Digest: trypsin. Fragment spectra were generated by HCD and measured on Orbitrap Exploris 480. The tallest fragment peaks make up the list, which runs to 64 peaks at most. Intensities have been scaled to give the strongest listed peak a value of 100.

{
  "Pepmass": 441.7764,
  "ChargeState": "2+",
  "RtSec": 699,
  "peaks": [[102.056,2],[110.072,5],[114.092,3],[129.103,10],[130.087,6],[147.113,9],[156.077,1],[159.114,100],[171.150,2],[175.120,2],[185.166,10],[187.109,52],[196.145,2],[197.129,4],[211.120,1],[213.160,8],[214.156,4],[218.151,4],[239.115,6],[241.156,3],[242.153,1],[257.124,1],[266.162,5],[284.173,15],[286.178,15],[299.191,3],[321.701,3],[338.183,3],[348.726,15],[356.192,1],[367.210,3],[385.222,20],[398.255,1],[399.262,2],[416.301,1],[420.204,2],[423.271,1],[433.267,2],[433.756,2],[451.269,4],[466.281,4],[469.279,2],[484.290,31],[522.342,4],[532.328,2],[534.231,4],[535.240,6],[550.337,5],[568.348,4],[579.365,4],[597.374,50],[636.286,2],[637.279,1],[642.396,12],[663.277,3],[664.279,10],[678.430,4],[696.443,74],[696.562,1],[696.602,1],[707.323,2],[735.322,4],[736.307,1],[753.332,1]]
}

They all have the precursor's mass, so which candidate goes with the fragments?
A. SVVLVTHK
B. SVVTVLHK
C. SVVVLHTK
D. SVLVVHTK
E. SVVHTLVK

Final answer: A, SVVLVTHK. Matched ions (b and y): 11 for A, 9 for B, 9 for C, 8 for D and 8 for E.

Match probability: 0.99
Explained peaks:
| m/z | ion |
|---|---|
| 159.11 | a2+ |
| 696.44 | y6+ |
| 187.11 | b2+ |
| 597.37 | y5+ |
| 484.29 | y4+ |
| 385.22 | y3+ |
| 286.18 | b3+ |
| 284.17 | y2+ |
| 348.73 | y6++ |
| 185.17 | int(VL-CO) |
| 129.10 | y1-H2O+ |
| 147.11 | y1+ |
| 213.16 | int(VL) |
| 239.12 | int(TH) |
| 130.09 | y1-NH3+ |
| 110.07 | imm H |
| 266.16 | y2-H2O+ |
| 678.43 | y6-H2O+ |
| 451.27 | int(LVTH) |
| 579.37 | y5-H2O+ |
| 466.28 | y4-H2O+ |
| 338.18 | int(VTH) |
| 367.21 | y3-H2O+ |
| 299.19 | y5++ |
| 399.26 | b4+ |
| 433.27 | parent-NH3++ |
| 211.12 | int(TH-CO) |